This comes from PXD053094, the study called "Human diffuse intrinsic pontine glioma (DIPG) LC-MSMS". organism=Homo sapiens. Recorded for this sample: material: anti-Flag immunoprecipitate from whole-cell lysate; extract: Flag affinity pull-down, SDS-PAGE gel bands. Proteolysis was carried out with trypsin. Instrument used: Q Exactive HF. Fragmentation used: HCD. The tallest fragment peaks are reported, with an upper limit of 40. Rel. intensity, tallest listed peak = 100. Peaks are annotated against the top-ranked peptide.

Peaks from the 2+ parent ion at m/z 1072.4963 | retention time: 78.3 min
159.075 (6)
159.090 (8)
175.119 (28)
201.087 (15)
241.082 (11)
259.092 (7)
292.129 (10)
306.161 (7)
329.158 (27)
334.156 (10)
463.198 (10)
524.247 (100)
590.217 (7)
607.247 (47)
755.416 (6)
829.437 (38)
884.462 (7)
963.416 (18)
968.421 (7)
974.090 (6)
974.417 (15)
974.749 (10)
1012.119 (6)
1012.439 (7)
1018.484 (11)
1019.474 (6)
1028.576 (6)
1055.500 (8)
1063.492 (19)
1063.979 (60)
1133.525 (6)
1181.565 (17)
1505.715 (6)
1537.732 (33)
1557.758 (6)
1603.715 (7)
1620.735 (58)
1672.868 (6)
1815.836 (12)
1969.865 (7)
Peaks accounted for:
175.12  y1
524.25  y4
1181.57  y10
1537.73  y13
1815.84  y15
329.16  b3
607.25  b5
963.42  b8
1133.53  b10
1505.72  b13
1620.74  b14
1969.87  b17
590.22  b5-NH3
1603.72  b14-NH3
1063.49  parent-H2O++
1063.98  parent-NH3++
159.09  Imm-W
First choice: RGDYDNLEGLSWVDYGER (high)
Molecular formula: C93H134N26O33 | Calculated mass: 2142.9607 Da | Precursor mass error: +8.1 ppm | Backbone bonds with an ion: 7 of 17 | Protein: Solute carrier family 12 member 4 (SLC12A4, Q9UP95) | Location: 14-31 | Order taken from the database: R1-D3, Y4-D5, N6-E8, G9-L10, S11-V13, Y15-E17